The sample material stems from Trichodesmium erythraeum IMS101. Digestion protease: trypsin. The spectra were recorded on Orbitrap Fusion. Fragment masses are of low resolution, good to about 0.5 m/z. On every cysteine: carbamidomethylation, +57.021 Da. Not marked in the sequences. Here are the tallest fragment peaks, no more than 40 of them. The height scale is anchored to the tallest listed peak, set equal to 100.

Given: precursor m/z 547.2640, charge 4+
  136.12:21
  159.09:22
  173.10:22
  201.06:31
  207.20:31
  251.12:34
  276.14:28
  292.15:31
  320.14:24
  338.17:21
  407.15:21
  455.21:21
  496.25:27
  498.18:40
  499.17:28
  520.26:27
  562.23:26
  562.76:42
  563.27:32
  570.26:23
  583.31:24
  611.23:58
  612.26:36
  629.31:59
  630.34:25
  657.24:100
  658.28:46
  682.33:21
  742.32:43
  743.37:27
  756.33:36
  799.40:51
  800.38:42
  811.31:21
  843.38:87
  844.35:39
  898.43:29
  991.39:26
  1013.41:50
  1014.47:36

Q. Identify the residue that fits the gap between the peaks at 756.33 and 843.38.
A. Difference 87.05, in line with serine (S) (residue mass 87.03).

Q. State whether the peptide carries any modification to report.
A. Nope.

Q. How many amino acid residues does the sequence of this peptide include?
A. It has 20 residues.

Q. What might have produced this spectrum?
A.
1) LHSCIAESFQGLSVSDNGHK 0.99

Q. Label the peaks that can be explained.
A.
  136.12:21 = ?
  159.09:22 = ?
  173.10:22 = ?
  201.06:31 = ?
  207.20:31 = ?
  251.12:34 = b2
  276.14:28 = ?
  292.15:31 = ?
  320.14:24 = b3-18
  338.17:21 = b3
  407.15:21 = ?
  455.21:21 = y4
  496.25:27 = ?
  498.18:40 = b4
  499.17:28 = ?
  520.26:27 = ?
  562.23:26 = y11-18^2+
  562.76:42 = ?
  563.27:32 = ?
  570.26:23 = y5
  583.31:24 = a5
  611.23:58 = b5
  612.26:36 = ?
  629.31:59 = ?
  630.34:25 = ?
  657.24:100 = y6
  658.28:46 = y6 M+1
  682.33:21 = b6
  742.32:43 = ?
  743.37:27 = ?
  756.33:36 = y7
  799.40:51 = ?
  800.38:42 = ?
  811.31:21 = b7
  843.38:87 = y8
  844.35:39 = y8 M+1
  898.43:29 = b8
  991.39:26 = ?
  1013.41:50 = y10
  1014.47:36 = y10 M+1

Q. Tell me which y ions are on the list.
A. y4, y5, y6, y7, y8 and y10.

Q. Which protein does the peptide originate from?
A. DUF1868 domain-containing protein (Tery_0211, Q119X4), residues 107 to 126.

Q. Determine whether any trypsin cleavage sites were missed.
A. It has none.